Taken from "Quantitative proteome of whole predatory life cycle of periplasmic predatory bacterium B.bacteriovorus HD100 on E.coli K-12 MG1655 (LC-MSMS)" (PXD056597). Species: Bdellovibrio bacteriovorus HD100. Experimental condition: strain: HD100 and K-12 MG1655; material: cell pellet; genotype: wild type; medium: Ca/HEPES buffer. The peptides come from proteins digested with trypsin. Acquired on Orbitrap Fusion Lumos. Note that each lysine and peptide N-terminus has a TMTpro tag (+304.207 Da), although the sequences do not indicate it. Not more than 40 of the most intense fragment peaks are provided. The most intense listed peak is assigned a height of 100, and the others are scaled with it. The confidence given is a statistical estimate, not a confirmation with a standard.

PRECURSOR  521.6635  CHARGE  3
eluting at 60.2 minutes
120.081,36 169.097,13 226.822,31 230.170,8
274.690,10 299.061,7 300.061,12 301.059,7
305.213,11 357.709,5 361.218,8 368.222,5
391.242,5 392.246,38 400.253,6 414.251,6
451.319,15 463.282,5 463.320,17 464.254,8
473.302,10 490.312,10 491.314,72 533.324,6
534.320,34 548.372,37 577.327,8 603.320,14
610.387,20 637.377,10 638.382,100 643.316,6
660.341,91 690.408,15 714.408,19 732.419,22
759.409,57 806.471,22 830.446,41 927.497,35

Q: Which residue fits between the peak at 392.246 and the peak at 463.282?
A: Observed 71.036, residue mass 71.037, matched to alanine (A).

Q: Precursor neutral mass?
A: Evaluating 3 × (m/z − 1.00728) gives 1561.969 Da.

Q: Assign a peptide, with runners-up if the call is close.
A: SAAPTIAVPK
Estimated confidence: 99%

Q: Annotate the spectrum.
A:
392.246 b1
548.372 y2
534.320 b3
732.419 b5
714.408 b5-H2O
451.319 y1
305.213 cleaved tag
274.690 y2^2+
463.282 b2
Looks chimeric with: SVFPAVGNQSVR, charge 3, m/z 522.30; its peaks: y3 361.218, b2 491.314, y5 603.320, b3 638.382, y6 660.341, y7 759.409, b5 806.471, y8 830.446, y9 927.497